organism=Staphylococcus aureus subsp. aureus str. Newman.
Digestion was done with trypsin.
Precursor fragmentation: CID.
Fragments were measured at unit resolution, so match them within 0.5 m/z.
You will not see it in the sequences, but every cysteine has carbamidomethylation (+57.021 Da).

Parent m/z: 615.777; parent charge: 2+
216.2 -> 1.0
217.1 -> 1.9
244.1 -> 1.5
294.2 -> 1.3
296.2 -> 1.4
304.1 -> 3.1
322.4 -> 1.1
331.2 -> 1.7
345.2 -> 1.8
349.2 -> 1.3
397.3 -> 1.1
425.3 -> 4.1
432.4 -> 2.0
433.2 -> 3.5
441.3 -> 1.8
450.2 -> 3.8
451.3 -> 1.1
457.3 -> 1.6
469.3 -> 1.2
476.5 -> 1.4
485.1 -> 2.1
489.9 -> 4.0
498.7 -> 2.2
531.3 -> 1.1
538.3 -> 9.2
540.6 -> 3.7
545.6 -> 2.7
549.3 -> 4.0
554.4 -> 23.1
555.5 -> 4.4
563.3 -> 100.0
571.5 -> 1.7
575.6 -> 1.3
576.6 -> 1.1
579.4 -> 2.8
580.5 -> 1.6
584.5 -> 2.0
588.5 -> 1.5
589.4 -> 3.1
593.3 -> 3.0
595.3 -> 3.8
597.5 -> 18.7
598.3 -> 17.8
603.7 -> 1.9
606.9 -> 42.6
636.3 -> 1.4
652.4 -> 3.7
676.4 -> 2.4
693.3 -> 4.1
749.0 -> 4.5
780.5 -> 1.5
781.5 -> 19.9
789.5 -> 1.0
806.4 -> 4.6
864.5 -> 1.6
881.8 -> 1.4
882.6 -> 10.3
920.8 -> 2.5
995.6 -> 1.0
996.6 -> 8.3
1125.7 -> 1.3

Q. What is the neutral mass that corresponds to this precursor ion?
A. Take the m/z, subtract 1.00728, multiply what remains by 2, and you get 1229.539 Da.

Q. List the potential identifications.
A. R(+10.01)EELGGETNES (0.99)

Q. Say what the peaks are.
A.
- 425.3: b3
- 433.2: y4-NH3
- 450.2: y4
- 451.3: y4 isotope
- 538.3: b4
- 554.4: b10-H2O++
- 563.3: b10++
- 579.4: y5
- 595.3: b5
- 606.9: parent-H2O++
- 652.4: b6
- 676.4: y7-NH3
- 693.3: y7
- 781.5: b7
- 806.4: y8
- 882.6: b8
- 996.6: b9